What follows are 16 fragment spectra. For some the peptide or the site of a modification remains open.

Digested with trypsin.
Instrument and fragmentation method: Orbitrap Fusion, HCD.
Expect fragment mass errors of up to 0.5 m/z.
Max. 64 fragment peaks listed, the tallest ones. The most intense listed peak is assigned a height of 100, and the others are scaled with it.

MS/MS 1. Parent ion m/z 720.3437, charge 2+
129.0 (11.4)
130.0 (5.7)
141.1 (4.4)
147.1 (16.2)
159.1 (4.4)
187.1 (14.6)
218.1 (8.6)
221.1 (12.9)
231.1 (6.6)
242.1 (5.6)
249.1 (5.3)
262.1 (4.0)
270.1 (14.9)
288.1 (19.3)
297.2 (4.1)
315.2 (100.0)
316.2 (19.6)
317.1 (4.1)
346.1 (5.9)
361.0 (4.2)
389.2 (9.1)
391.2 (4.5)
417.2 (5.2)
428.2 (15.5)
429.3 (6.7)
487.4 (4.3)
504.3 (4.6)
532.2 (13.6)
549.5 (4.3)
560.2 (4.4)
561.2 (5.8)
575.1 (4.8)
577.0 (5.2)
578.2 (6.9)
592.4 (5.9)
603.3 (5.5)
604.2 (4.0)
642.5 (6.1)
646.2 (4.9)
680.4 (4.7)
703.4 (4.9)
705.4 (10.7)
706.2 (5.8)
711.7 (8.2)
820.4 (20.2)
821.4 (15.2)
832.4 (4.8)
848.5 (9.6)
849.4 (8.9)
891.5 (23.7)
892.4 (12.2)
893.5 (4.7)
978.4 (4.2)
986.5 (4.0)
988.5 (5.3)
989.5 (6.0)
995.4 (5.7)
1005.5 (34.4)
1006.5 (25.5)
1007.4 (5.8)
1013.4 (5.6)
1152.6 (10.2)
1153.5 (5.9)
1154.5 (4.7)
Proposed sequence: not identified

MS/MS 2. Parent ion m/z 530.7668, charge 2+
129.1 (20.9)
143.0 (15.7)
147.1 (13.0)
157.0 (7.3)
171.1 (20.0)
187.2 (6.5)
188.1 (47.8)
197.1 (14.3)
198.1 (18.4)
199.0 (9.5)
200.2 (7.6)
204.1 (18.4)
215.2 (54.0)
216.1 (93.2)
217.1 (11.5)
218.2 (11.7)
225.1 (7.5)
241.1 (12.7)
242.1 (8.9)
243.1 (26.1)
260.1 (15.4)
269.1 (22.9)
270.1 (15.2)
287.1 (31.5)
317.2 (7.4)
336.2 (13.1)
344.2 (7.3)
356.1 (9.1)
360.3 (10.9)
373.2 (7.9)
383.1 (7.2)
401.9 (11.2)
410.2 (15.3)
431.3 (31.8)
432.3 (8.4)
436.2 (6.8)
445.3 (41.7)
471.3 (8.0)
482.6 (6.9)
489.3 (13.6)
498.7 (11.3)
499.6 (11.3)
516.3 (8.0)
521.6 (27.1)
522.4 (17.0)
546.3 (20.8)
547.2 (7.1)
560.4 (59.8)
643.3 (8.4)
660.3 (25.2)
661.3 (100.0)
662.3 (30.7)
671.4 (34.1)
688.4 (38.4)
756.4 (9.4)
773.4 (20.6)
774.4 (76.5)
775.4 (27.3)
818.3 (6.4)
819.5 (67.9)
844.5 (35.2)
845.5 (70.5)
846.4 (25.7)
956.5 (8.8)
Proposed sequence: NTAIN[Deamidated]DGGIGK
Certainty: 0.98
PTMs: deamidation on N5 | Explained intensity: 48% | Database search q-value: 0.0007
Fragment assignments: 147.1 y1 | 204.1 y2 | 317.2 y3 | 431.3 y5 | 546.3 y6 | 661.3 y7 | 774.4 y8 | 845.5 y9 | 216.1 b2 | 287.1 b3 | 129.1 y1-18 | 187.2 y2-17 | 643.3 y7-18 | 756.4 y8-18 | 198.1 b2-18 | 269.1 b3-18 | 383.1 b4-17 | 188.1 a2 | 432.3 y5 isotope | 547.2 y6 isotope | 662.3 y7 isotope | 775.4 y8 isotope | 846.4 y9 isotope

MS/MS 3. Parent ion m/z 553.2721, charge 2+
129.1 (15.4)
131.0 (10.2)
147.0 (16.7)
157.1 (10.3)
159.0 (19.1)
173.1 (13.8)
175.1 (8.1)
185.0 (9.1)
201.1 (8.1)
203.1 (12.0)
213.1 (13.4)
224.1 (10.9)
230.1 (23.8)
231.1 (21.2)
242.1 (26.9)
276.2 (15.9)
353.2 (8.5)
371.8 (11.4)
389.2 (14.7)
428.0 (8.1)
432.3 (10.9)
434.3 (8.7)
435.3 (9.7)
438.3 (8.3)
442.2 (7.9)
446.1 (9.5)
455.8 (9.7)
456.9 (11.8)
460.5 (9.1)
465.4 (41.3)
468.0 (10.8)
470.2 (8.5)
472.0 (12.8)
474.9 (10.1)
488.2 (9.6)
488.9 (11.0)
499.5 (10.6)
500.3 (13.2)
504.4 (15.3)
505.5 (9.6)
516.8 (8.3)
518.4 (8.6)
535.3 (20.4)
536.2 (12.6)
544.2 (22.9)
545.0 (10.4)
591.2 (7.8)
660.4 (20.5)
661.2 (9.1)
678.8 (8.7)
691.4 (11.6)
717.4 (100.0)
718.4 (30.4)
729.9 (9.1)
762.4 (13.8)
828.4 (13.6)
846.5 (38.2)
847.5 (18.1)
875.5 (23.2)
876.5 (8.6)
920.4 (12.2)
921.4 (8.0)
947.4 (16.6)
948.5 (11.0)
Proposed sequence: ASTEGGVDIEK
Certainty: 0.99
PTMs: none | Explained intensity: 48% | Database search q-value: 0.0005 | Cleavage: one end was not made by the enzyme
Fragment assignments: 147.0 y1 | 276.2 y2 | 504.4 y4 | 660.4 y6 | 717.4 y7 | 846.5 y8 | 947.4 y9 | 159.0 b2 | 446.1 b5 | 129.1 y1-18 | 828.4 y8-18 | 465.4 y9-18^2+ | 242.1 b3-18 | 131.0 a2 | 389.2 b4 or y3 | 544.2 prec-18^2+ | 661.2 y6 isotope | 718.4 y7 isotope | 847.5 y8 isotope | 948.5 y9 isotope

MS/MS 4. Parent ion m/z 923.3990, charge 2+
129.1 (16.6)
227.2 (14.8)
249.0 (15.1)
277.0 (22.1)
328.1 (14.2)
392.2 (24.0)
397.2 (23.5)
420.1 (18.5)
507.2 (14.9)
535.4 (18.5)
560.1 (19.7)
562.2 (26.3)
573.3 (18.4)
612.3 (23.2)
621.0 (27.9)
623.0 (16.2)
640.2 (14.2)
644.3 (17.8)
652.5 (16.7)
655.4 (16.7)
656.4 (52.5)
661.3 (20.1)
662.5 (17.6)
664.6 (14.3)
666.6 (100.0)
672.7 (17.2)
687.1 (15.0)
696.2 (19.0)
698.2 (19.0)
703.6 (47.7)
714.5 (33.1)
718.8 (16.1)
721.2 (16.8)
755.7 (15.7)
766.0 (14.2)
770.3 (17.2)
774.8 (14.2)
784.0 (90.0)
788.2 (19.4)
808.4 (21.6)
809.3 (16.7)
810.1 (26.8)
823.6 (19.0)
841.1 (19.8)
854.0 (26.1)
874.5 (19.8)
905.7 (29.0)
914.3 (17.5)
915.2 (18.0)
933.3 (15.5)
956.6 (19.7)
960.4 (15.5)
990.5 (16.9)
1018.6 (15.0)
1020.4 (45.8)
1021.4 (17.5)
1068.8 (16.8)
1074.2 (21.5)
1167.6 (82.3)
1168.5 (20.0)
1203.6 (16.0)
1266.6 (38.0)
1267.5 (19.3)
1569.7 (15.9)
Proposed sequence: M[Oxidation]EDSTVFSDDPVSMAAK
Certainty: 0.99
PTMs: oxidation on M1 | Explained intensity: 31% | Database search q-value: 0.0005
Fragment assignments: 420.1 y4 | 507.2 y5 | 703.6 y7 | 933.3 y9 | 1020.4 y10 | 1167.6 y11 | 1266.6 y12 | 1569.7 y15 | 277.0 b2 | 392.2 b3 | 129.1 y1-18 | 562.2 b5-18 | 661.3 b6-18 | 249.0 a2 | 914.3 prec-18^2+ | 1021.4 y10 isotope | 1168.5 y11 isotope | 1267.5 y12 isotope

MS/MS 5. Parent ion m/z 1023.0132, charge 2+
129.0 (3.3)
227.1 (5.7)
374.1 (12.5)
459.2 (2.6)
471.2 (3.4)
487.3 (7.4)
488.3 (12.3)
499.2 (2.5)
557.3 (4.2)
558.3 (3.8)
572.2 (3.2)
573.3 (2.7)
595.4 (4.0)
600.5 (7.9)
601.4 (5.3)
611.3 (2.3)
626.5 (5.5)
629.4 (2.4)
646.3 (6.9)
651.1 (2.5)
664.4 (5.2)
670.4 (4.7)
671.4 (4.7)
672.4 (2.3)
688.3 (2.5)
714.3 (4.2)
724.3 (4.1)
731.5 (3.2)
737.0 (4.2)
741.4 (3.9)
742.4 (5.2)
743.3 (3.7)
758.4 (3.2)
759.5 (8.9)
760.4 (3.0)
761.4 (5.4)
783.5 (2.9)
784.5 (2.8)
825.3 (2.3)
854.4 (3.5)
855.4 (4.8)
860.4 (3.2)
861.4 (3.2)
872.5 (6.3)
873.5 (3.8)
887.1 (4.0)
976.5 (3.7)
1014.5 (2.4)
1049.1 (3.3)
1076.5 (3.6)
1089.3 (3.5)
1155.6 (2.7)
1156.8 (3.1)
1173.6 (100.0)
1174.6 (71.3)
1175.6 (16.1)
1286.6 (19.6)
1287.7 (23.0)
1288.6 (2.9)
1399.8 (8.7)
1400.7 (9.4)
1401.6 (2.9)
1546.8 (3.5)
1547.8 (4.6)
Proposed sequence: ASNPEFLLPSEVSADAIER
Certainty: 0.99
PTMs: none | Explained intensity: 61% | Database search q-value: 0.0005 | Cleavage: one end was not made by the enzyme
Fragment assignments: 488.3 y4 | 761.4 y7 | 860.4 y8 | 1076.5 y10 | 1173.6 y11 | 1286.6 y12 | 1399.8 y13 | 1546.8 y14 | 887.1 y16^2+ | 499.2 b5 | 646.3 b6 | 759.5 b7 | 872.5 b8 | 1155.6 y11-18 | 629.4 b6-17 | 741.4 b7-18 | 742.4 b7-17 | 854.4 b8-18 | 855.4 b8-17 | 731.5 a7 | 760.4 b7 isotope | 873.5 b8 isotope | 1174.6 y11 isotope | 1400.7 y13 isotope

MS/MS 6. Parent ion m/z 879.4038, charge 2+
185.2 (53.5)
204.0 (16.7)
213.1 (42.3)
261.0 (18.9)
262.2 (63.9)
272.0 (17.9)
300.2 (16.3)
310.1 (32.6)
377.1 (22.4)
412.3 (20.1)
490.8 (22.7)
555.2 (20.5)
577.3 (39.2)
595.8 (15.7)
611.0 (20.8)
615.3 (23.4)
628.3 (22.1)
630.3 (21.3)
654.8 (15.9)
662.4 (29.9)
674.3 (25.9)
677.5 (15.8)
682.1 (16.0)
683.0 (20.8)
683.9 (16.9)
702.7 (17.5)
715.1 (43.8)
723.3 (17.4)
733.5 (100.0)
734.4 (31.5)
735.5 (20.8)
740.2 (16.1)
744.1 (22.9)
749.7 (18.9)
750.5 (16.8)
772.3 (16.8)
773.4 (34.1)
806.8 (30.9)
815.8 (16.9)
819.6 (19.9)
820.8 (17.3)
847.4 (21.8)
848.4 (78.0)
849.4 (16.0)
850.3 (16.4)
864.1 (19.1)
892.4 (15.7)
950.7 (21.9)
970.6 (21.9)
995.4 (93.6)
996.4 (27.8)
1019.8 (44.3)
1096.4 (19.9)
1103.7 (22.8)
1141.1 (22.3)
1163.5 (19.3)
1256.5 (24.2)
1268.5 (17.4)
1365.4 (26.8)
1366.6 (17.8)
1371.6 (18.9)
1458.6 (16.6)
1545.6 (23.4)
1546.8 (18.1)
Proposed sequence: no reliable match

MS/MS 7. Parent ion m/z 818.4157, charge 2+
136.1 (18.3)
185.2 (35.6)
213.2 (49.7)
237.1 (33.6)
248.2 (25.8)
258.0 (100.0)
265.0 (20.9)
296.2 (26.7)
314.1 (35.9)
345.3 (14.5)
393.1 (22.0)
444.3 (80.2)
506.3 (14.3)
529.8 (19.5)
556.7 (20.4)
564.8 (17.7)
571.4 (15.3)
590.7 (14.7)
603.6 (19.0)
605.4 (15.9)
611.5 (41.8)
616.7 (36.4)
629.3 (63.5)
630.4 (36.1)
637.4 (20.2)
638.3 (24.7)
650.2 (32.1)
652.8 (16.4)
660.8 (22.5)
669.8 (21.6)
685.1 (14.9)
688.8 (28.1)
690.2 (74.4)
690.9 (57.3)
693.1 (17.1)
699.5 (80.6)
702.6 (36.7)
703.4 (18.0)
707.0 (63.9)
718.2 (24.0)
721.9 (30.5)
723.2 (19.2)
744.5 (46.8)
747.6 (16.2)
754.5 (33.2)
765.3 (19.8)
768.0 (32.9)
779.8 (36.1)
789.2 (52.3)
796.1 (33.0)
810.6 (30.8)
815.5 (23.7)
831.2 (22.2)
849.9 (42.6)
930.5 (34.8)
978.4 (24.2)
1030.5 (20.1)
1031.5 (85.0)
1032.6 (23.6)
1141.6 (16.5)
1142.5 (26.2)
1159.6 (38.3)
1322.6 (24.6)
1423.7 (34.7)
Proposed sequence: LVTYQTDAN[Deamidated]GQPVTK
Certainty: 0.95
PTMs: deamidation on N9 | Explained intensity: 35%
Fragment assignments: 248.2 y2 | 444.3 y4 | 629.3 y6 | 744.5 y7 | 815.5 y8 | 930.5 y9 | 1031.5 y10 | 1159.6 y11 | 1322.6 y12 | 1423.7 y13 | 213.2 b2 | 314.1 b3 | 605.4 b5 | 1141.6 y11-18 | 1142.5 y11-17 | 571.4 y11-18^2+ | 652.8 y12-18^2+ | 296.2 b3-18 | 185.2 a2 | 136.1 imm Y | 1032.6 y10 isotope

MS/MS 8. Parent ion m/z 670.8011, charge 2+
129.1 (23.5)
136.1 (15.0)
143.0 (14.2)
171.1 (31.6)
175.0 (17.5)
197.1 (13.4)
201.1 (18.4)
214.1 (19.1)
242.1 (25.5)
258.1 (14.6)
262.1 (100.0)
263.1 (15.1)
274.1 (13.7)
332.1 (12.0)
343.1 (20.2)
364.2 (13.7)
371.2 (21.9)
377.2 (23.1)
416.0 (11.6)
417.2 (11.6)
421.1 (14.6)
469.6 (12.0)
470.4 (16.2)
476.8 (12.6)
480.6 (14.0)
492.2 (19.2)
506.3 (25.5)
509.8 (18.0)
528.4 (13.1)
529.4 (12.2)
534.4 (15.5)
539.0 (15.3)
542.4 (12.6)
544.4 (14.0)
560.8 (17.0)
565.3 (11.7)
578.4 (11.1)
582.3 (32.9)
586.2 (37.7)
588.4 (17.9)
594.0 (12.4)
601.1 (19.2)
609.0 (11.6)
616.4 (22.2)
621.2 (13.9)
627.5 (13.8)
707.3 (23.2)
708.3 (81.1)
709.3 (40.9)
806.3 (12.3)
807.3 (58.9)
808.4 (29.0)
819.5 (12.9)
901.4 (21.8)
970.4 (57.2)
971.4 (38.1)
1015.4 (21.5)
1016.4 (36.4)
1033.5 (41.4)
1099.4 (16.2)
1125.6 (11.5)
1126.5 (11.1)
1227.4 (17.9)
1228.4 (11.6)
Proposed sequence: LGAEYVSEDN[Deamidated]SR
Certainty: 0.98
PTMs: deamidation on N10 | Explained intensity: 53% | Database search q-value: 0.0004
Fragment assignments: 175.0 y1 | 262.1 y2 | 377.2 y3 | 492.2 y4 | 621.2 y5 | 708.3 y6 | 807.3 y7 | 970.4 y8 | 1099.4 y9 | 586.2 y10^2+ | 1227.4 y11 | 171.1 b2 | 242.1 b3 | 371.2 b4 | 534.4 b5 | 143.0 a2 | 214.1 a3 | 343.1 a4 | 506.3 a5 | 136.1 imm Y | 709.3 y6 isotope | 808.4 y7 isotope | 971.4 y8 isotope | 1228.4 y11 isotope

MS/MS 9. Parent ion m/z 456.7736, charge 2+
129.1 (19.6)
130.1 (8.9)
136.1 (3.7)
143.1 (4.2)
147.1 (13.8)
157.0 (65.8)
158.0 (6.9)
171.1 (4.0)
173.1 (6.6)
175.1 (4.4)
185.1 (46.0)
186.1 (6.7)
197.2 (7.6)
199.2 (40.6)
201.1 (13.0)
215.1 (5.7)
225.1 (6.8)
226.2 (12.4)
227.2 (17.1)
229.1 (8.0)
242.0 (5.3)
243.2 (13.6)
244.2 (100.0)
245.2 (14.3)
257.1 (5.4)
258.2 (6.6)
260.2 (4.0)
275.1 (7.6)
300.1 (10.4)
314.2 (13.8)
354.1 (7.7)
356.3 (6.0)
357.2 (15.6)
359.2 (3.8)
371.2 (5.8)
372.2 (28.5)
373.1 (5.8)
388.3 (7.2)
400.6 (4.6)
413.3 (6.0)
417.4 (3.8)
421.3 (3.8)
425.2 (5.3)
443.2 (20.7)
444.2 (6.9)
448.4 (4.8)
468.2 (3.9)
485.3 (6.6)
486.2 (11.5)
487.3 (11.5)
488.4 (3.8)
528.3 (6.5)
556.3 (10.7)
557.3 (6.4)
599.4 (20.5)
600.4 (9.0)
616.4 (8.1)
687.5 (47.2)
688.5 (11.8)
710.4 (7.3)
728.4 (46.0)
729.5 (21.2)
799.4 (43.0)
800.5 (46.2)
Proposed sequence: unassigned

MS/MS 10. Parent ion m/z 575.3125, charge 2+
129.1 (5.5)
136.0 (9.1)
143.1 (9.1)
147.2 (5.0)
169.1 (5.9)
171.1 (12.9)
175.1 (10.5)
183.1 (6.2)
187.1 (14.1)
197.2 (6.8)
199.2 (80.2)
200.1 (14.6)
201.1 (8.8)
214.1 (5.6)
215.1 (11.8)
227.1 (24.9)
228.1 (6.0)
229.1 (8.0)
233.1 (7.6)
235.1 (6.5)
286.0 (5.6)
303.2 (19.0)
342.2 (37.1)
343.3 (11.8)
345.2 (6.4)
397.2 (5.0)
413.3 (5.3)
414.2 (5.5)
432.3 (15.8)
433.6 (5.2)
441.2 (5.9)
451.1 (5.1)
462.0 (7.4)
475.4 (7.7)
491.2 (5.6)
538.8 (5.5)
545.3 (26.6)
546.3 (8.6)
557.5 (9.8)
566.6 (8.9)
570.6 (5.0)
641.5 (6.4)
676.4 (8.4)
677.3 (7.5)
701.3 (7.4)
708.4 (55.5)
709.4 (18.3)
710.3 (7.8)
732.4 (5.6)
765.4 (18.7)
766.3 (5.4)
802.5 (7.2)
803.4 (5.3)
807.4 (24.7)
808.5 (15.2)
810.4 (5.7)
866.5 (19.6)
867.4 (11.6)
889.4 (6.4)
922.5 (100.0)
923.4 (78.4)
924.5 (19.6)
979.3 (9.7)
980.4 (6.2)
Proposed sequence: LIDVYIEQR with an M+1 precursor
Certainty: 0.35
Fragment assignments: 175.1 y1 | 303.2 y2 | 432.3 y3 | 545.3 y4 | 708.4 y5 | 807.4 y6 | 922.5 y7 | 227.1 b2 | 342.2 b3 | 441.2 b4 | 414.2 y3-18 | 199.2 a2 | 413.3 a4 | 136.0 imm Y | 546.3 y4 isotope | 709.4 y5 isotope | 808.5 y6 isotope

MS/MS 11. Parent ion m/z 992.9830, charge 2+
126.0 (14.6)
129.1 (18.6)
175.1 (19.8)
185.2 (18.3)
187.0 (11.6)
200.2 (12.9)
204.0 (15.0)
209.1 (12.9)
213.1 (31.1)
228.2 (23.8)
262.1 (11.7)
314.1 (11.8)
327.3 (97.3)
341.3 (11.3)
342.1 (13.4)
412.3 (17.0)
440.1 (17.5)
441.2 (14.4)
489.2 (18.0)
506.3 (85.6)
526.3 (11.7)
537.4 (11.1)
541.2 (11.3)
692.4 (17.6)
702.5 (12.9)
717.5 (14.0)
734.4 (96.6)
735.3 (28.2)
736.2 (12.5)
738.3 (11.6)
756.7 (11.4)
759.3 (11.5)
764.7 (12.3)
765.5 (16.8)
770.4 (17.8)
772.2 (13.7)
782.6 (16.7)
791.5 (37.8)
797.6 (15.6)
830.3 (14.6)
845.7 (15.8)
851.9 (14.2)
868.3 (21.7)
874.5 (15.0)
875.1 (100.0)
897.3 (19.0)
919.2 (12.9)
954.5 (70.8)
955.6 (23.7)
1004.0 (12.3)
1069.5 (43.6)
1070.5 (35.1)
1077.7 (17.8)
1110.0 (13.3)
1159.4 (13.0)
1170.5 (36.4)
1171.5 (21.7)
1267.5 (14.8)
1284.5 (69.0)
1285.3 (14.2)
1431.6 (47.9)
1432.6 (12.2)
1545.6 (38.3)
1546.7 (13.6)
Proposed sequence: IVNLNFNTN[Deamidated]GYPMPYAR
Certainty: 0.98
PTMs: deamidation on N9 | Explained intensity: 58% | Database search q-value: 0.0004
Fragment assignments: 175.1 y1 | 506.3 y4 | 734.4 y6 | 897.3 y7 | 954.5 y8 | 1069.5 y9 | 1170.5 y10 | 1284.5 y11 | 1431.6 y12 | 1545.6 y13 | 830.3 y14^2+ | 213.1 b2 | 327.3 b3 | 440.1 b4 | 489.2 y4-17 | 1267.5 y11-17 | 185.2 a2 | 412.3 a4 | 526.3 a5 | 735.3 y6 isotope | 955.6 y8 isotope | 1070.5 y9 isotope | 1171.5 y10 isotope | 1285.3 y11 isotope | 1432.6 y12 isotope | 1546.7 y13 isotope

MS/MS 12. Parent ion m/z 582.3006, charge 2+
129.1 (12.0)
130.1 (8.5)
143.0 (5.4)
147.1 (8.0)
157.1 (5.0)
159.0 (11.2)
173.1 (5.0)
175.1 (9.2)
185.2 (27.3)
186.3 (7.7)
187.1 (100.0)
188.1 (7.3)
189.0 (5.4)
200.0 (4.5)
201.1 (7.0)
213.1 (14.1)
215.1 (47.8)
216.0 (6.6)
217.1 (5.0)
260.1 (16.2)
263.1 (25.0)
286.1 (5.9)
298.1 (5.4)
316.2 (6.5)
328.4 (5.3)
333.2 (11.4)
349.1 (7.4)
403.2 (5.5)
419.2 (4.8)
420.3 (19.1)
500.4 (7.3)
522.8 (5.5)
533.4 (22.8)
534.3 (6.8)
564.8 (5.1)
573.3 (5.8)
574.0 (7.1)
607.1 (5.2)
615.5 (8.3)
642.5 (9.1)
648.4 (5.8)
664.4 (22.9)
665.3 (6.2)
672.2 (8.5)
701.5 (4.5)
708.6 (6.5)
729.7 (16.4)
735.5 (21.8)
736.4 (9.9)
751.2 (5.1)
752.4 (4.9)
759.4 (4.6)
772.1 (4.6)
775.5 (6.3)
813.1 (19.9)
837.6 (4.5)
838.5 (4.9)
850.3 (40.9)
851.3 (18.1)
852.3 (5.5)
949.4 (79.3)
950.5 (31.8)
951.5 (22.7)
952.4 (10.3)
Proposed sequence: TIVDAMLAC[Propionamide]R
Certainty: 0.90
PTMs: propionamide on C9 | Explained intensity: 54% | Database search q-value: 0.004
Fragment assignments: 175.1 y1 | 349.1 y2 | 420.3 y3 | 533.4 y4 | 664.4 y5 | 735.5 y6 | 850.3 y7 | 949.4 y8 | 215.1 b2 | 500.4 b5 | 157.1 y1-18 | 403.2 y3-17 | 187.1 a2 | 573.3 prec-18^2+ | 534.3 y4 isotope | 665.3 y5 isotope | 736.4 y6 isotope | 851.3 y7 isotope | 950.5 y8 isotope

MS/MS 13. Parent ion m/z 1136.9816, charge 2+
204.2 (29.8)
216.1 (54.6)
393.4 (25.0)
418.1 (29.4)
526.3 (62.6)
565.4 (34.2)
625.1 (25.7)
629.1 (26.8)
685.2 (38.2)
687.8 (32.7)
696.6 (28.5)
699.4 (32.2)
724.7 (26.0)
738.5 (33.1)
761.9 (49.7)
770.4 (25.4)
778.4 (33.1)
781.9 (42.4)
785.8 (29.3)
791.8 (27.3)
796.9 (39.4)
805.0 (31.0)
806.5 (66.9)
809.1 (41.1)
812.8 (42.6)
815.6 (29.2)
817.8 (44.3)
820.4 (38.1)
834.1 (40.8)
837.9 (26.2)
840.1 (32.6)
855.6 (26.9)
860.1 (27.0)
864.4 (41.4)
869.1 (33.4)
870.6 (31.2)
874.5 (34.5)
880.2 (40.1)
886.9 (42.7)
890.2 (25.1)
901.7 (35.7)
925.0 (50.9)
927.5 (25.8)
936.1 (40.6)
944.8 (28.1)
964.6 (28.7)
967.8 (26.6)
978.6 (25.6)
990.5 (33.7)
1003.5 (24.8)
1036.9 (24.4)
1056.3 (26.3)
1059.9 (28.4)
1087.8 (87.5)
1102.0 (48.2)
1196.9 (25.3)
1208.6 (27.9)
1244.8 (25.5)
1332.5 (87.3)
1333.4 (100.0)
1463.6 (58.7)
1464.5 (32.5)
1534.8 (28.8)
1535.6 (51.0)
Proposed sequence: TNMDEFAMGSANESSYYGAVK with an M+1 precursor
Certainty: 0.80
Fragment assignments: 874.5 y8 | 1003.5 y9 | 1332.5 y13 | 1463.6 y14 | 1534.8 y15 | 216.1 b2 | 809.1 b7 | 770.4 y7-17 | 1056.3 a10 | 1464.5 y14 isotope

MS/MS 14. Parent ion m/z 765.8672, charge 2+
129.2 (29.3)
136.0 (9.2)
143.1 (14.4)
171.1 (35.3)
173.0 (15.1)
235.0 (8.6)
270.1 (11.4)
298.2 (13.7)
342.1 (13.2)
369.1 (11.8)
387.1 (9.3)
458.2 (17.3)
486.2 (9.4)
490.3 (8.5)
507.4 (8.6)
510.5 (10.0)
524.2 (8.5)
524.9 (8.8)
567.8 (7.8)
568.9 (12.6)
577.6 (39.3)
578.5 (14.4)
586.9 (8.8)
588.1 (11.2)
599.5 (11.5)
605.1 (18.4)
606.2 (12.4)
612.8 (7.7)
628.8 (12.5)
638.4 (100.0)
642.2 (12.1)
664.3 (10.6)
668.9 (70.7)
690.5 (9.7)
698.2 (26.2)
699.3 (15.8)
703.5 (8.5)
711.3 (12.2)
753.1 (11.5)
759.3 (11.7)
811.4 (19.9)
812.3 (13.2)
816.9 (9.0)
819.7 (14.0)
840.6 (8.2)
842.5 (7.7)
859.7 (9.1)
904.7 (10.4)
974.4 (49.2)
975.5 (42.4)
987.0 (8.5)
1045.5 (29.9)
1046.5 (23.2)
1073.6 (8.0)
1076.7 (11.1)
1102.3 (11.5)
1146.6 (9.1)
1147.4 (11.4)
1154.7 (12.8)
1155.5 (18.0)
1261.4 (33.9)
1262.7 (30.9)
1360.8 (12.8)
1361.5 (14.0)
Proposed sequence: VAVDTAYLC[Propionamide]EYRG
Certainty: 0.75
Fragment assignments: 524.2 y4 | 698.2 y5 | 811.4 y6 | 974.4 y7 | 1045.5 y8 | 1146.6 y9 | 1261.4 y10 | 1360.8 y11 | 171.1 b2 | 270.1 b3 | 486.2 b5 | 143.1 a2 | 458.2 a5 | 136.0 imm Y | 812.3 y6 isotope | 1046.5 y8 isotope

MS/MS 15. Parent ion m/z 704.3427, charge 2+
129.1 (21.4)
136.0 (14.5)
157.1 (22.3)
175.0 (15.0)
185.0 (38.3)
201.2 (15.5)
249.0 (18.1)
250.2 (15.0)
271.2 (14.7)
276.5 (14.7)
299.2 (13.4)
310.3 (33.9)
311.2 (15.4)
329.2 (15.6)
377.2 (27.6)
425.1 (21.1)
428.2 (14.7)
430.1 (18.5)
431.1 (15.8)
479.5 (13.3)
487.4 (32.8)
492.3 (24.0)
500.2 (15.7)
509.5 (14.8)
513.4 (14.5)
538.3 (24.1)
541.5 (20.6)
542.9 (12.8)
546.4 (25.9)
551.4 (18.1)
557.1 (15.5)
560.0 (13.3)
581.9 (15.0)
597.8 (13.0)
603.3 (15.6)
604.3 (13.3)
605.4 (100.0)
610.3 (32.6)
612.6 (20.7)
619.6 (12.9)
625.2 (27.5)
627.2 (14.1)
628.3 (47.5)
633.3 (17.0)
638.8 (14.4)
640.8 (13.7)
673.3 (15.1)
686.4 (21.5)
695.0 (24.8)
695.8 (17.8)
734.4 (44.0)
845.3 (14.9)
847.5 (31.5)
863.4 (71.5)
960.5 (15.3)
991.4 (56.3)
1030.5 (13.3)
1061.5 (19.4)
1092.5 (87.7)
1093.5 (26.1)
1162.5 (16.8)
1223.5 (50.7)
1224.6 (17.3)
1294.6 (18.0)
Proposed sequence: LAMTQEQ[Deamidated]LDTTR
Certainty: 0.99
PTMs: deamidation on Q7 | Explained intensity: 43% | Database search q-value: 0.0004
Fragment assignments: 175.0 y1 | 377.2 y3 | 492.3 y4 | 605.4 y5 | 734.4 y6 | 863.4 y7 | 991.4 y8 | 1092.5 y9 | 1223.5 y10 | 612.6 y10^2+ | 1294.6 y11 | 185.0 b2 | 487.4 y8-18^2+ | 157.1 a2 | 1093.5 y9 isotope | 1224.6 y10 isotope

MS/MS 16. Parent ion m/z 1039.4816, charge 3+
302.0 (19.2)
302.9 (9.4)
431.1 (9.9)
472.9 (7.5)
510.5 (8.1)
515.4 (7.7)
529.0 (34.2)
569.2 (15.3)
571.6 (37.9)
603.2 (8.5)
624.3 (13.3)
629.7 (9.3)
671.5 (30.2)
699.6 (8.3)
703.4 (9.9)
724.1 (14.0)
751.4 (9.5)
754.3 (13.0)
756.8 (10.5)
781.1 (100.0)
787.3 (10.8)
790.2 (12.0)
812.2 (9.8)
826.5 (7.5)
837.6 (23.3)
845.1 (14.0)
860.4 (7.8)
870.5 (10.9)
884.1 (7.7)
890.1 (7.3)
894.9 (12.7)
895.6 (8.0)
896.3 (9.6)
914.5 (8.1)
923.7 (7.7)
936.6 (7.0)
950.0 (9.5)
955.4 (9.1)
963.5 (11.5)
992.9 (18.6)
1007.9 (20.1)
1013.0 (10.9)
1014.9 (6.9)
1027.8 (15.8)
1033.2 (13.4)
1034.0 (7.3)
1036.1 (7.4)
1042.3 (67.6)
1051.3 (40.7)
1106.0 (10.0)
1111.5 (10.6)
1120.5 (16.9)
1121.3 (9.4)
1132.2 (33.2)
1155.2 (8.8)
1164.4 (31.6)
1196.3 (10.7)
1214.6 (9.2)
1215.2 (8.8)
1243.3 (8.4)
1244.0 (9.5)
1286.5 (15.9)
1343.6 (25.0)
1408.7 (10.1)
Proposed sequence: DWEGGSGTSGTPPVVQN[Deamidated]ERPETPIGGPAADH
Certainty: 0.70
Lower-ranked matches: DWEGGSGTSGTPPVVQ[Deamidated]NERPETPIGGPAADH (0.15)
Too few site-determining ions to place the modification firmly.
Fragment assignments, assuming the first: 624.3 y7 | 781.1 y15^2+ | 894.9 y17^2+ | 992.9 y19^2+ | 1120.5 y22^2+ | 1164.4 y23^2+ | 1214.6 y24^2+ | 1243.3 y25^2+ | 1286.5 y26^2+ | 896.3 y28^3+ | 302.0 b2 | 431.1 b3 | 790.2 b8 | 1132.2 b12 | 1155.2 y23-18^2+ | 1343.6 y28^2+ or b27-18^2+